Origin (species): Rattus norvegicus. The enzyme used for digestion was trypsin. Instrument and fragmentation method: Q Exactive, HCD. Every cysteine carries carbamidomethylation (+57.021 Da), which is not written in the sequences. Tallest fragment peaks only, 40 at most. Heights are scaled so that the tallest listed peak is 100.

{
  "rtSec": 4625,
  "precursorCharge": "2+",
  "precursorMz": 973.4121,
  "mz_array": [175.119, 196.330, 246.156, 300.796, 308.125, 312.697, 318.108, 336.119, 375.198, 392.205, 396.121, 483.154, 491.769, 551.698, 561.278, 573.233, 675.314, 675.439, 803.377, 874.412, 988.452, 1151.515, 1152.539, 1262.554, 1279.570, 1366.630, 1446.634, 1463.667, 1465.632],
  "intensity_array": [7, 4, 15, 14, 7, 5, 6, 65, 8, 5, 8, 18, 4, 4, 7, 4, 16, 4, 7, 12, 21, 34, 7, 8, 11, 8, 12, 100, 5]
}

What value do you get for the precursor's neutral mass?
In daltons, 1944.810, from (m/z − 1.00728) × 2.

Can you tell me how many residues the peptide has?
16 residues long.

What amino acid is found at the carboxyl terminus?
R = arginine.

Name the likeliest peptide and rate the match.
* DGYM[Oxidation]PSQYNAQNWEAR (99%)

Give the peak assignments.
175.119: y1
246.156: y2
308.125: a3
318.108: b3-H2O
336.119: b3
375.198: y3
483.154: b4
561.278: y4
675.314: y5
803.377: y6
874.412: y7
988.452: y8
1151.515: y9
1262.554: y10-NH3
1279.570: y10
1366.630: y11
1446.634: y12-NH3
1463.667: y12

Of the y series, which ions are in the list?
y1, y2, y3, y4, y5, y6, y7, y8, y9, y10, y11 and y12.

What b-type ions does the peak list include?
b3 and b4.

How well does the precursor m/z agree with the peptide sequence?
The expected m/z is 973.4103, making the error +1.8 ppm.